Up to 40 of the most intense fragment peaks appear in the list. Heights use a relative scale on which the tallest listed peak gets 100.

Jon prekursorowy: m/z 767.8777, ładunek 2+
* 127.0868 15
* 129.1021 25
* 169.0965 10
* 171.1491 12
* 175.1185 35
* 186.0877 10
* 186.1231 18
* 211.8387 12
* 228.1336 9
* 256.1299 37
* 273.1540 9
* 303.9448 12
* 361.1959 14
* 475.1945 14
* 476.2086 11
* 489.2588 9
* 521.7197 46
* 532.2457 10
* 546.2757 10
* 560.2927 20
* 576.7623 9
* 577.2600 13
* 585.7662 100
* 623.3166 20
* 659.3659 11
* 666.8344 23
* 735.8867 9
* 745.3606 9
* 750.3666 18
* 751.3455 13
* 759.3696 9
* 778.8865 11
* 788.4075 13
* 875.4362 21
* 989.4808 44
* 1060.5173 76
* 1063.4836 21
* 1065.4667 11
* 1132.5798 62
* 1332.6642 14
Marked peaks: 175.1185 = y1 | 361.1959 = y2 | 489.2588 = y3 | 546.2757 = b5 | 560.2927 = y4 | 623.3166 = y10++ | 659.3659 = y5 | 666.8344 = y11++ | 759.3696 = p-NH3++ | 788.4075 = y6 | 875.4362 = y7 | 989.4808 = y8 | 1060.5173 = y9 | 1332.6642 = y11
Potential peptides:
  AMSK(cam)ANSEVAQWR (90%)
Modifications: carbamidomethylation on K4
Error: +3.3 ppm
Share of listed intensity explained: 38%
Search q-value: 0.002
Neutral mass: 1533.741 Da
Residues whose order the peaks leave open: A1-M2

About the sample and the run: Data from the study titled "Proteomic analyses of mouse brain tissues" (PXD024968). The sample derives from Mus musculus. Digest: trypsin. Precursors were fragmented using HCD; instrument: Q Exactive HF.